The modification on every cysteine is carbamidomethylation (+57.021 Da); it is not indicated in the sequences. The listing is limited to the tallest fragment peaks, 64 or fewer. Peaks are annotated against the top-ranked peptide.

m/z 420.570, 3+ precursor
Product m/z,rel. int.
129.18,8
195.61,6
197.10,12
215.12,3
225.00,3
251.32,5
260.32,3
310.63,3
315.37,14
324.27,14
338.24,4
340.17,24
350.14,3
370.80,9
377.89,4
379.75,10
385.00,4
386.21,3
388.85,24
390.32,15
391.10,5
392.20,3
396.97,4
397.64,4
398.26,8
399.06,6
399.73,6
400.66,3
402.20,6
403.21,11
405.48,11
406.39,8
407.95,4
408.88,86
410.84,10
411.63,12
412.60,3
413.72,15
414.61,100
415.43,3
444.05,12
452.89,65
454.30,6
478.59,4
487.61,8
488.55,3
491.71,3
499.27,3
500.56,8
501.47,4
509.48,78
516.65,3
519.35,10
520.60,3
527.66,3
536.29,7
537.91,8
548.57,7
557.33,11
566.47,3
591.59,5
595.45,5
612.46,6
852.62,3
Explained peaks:
| m/z | ion |
|---|---|
| 370.80 | y6-H2O++ |
| 379.75 | y6++ |
| 414.61 | prec-H2O+++ |
| 500.56 | y8++ or b8++ |
| 557.33 | b9++ or y9-H2O++ |
| 566.47 | y9++ |
Candidate: KMELQEIQLK
Match probability: 25%
Runners-up: KMEIQEIQLK (25%)
Leucine and isoleucine cannot be told apart here.
Measured neutral mass: 1258.688 Da

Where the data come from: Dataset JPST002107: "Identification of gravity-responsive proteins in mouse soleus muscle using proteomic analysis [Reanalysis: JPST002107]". organism=Mus musculus. Protein digestion was performed with trypsin. Instrument: LTQ Orbitrap Elite (fragmentation by CID). Fragment tolerance: 0.5 m/z.